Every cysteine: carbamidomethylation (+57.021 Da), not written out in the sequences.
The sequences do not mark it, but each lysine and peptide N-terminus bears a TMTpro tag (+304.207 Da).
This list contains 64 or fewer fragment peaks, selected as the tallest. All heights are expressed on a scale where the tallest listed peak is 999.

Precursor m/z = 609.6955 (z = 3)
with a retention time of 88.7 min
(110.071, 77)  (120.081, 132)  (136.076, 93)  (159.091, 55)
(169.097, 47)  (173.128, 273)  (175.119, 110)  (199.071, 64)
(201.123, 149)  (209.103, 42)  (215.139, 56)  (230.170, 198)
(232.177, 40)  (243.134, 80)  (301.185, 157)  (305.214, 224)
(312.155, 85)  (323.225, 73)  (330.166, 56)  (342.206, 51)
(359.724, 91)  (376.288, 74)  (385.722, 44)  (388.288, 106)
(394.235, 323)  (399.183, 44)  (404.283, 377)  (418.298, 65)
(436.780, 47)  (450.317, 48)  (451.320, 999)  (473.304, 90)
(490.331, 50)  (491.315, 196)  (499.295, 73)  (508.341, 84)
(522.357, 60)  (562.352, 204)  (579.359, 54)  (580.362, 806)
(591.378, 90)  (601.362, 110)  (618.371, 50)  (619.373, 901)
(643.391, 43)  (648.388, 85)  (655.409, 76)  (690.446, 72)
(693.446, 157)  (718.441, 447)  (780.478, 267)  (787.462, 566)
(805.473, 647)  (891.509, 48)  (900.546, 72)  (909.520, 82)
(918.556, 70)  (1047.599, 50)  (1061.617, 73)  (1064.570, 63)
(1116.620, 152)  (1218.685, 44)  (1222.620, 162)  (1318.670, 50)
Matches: {"VSQVSLESLEK": "99%"}
Modifications: only the fixed ones
Monoisotopic mass: 1826.0646 Da
Precursor mass error: +0.0 ppm
Matched intensity: 72%
Cleavages seen: 10 of 10
Stretches of unproven order: none
Identified fragments:
* 173.128 = internal SL-CO
* 201.123 = internal SL
* 215.139 = internal LE-CO
* 243.134 = internal LE
* 305.214 = whole tag
* 312.155 = internal SLE-H2O
* 330.166 = internal SLE
* 376.288 = a1
* 404.283 = b1
* 451.320 = y1
* 473.304 = b2-H2O
* 491.315 = b2
* 562.352 = y2-H2O
* 580.362 = y2
* 591.378 = a3
* 601.362 = b3-H2O
* 619.373 = b3
* 690.446 = a4
* 693.446 = y3
* 718.441 = b4
* 780.478 = y4
* 787.462 = b5-H2O
* 805.473 = b5
* 891.509 = y5-H2O
* 900.546 = b6-H2O
* 909.520 = y5
* 918.556 = b6
* 1047.599 = b7
* 1116.620 = b8-H2O

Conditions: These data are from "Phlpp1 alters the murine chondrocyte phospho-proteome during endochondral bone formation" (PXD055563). The sample was taken from Mus musculus. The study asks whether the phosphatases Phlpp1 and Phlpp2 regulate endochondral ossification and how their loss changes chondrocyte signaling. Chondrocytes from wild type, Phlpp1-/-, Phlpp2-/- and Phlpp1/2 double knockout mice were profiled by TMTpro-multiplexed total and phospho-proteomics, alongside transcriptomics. Recorded for this sample: material: chondrocytes; extract: total protein (unenriched); fraction: 05. The enzyme used for digestion was trypsin. These spectra were measured on Orbitrap Fusion Lumos.